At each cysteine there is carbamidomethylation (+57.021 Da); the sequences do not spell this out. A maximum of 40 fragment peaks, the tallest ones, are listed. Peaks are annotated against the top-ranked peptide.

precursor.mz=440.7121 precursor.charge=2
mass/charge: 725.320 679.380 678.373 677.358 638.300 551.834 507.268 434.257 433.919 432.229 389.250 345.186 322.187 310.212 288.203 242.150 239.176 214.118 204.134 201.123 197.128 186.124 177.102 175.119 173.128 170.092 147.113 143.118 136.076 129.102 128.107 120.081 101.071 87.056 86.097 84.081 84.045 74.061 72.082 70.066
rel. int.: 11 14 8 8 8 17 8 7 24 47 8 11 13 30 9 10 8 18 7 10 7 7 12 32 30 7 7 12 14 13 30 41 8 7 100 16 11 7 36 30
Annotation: immonium L/I (86.10) | immonium N (87.06) | immonium F (120.08) | a1 (128.11) | y1 (175.12) | y2 (322.19) | y5 (638.30) | y6 (725.32)
Assignment: [Acetyl]-ISSNDFR
Conf.: very likely, 95%
Modifications: acetylation on the N-terminus
Share of listed intensity explained: 34%
Cleavages seen: 4 of 6
Order not shown by the fragments: S3-D5

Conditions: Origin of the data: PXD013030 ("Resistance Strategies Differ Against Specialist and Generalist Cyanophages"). Sample conditions: organism: Synechococcus; treatment: cyanophage infection. Protein digestion was performed with trypsin. The spectra come from Q Exactive, and fragmentation was by HCD.